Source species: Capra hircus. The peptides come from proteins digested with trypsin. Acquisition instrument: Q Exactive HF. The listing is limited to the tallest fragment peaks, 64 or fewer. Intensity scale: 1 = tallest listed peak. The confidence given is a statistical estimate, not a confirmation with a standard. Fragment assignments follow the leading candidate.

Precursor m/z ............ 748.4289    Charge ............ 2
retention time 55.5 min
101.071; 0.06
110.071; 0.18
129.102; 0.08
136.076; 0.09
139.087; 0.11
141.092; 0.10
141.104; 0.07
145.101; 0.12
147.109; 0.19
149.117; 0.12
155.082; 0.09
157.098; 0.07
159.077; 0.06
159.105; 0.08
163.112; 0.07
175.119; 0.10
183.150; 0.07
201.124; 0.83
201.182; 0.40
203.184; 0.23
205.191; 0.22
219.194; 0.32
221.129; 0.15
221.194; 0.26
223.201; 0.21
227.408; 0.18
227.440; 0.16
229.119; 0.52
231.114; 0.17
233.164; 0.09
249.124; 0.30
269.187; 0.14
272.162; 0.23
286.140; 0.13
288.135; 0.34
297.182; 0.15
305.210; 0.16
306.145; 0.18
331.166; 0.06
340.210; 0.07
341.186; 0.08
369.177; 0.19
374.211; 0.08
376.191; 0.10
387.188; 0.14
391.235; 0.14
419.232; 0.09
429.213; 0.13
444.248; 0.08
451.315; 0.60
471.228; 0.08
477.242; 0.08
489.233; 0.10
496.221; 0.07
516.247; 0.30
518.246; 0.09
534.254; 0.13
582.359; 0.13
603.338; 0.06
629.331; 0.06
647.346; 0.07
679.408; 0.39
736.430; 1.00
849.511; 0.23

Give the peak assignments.
451.315	y1 +K(itraq8)
582.359	y2 +M
679.408	y3 +P
736.430	y4 +G
849.511	y5 +I
229.119	b2 +DI
376.191	b3 +F
477.242	b4 +T
534.254	b5 +G
647.346	b6 +L
516.247	b5-H2O
629.331	b6-H2O
201.124	a2
272.162	int(TGL)
288.135	int(FTG-H2O)
306.145	int(FTG)
305.210	cleaved tag

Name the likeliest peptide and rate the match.
* DIFTGLIGPMK(itraq8)	0.99

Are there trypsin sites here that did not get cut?
None were missed.